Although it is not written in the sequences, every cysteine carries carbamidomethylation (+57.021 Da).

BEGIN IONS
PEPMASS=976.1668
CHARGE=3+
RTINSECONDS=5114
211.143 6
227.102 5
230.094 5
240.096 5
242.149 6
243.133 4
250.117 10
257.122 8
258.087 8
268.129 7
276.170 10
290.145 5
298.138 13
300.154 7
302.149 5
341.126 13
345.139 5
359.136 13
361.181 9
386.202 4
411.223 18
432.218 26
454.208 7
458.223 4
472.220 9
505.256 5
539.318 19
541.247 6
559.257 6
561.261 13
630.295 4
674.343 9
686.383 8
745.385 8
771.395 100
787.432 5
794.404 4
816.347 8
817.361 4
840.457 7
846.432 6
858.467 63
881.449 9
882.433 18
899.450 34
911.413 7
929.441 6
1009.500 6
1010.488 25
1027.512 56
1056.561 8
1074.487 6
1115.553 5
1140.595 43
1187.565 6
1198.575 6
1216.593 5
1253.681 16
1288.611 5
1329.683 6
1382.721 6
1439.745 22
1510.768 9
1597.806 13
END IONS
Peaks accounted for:
- 290.145: y(2)+ +DR
- 361.181: y(3)+ +A
- 432.218: y(4)+ +A
- 561.261: y(5)+ +E
- 771.395: y(7)+ +PI
- 386.202: y(7)++
- 899.450: y(8)+ +Q
- 1027.512: y(9)+ +Q
- 1140.595: y(10)+ +I
- 1253.681: y(11)+ +L
- 1382.721: y(12)+ +E
- 1439.745: y(13)+ +G
- 1510.768: y(14)+ +A
- 1597.806: y(15)+ +S
- 674.343: b(6)+
- 745.385: b(7)+ +A
- 858.467: b(8)+ +L
- 1115.553: b(10)+ +PC
- 1216.593: b(11)+ +T
- 1329.683: b(12)+ +L
- 881.449: y(8)-H2O+
- 882.433: y(8)-NH3+
- 1009.500: y(9)-H2O+
- 1010.488: y(9)-NH3+
- 505.256: y(9)-H2O++
- 302.149: b(3)-H2O+
- 840.457: b(8)-H2O+
- 1198.575: b(11)-H2O+
- 211.143: int(LP)
- 227.102: int(PE)
- 242.149: int(IQ)
- 243.133: int(EL)
- 257.122: int(QQ)
- 276.170: int(FK)
- 298.138: int(PEA)
- 300.154: int(GEL)
- 341.126: int(PCT-H2O)
- 345.139: int(SAGE)
- 359.136: int(PCT)
- 411.223: int(PEAL)
- 472.220: int(LPCT)
Leading candidate: ATFKPEALPCTLSAGELIQQPIEAADR - very strong, 99%
Calculated monoisotopic mass: 2925.4906 Da
Error: -4.1 ppm
Intensity explained: 81%
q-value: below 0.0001
Species: Nitrospira moscoviensis
Order taken from the database: A1-E6, P9-C10, P21-I22, D26-R27

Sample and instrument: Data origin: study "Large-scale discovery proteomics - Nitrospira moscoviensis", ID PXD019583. Origin (species): Nitrospira moscoviensis. Soluble proteins: bead/sonication lysis, TCA precipitation, urea, DTT/IAM, trypsin, high pH RP fractionation (8 fractions). Membranes: French press, ultracentrifugation, DDM solubilisation, LysC/trypsin/chymotrypsin digests, Oasis HLB. Nano-LC DDA on Q Exactive Plus, duplicate injections. Experimental condition: run type: fraction series; strain: M-1; genome: NZ_CP011801.1; material: cells; medium: NOB mineral salts medium with nitrite; setting: membrane bioreactor, steady state; extract: soluble protein fraction, high pH reversed-phase fractionated; fraction: high pH fraction 6. Proteins were cut into peptides with trypsin.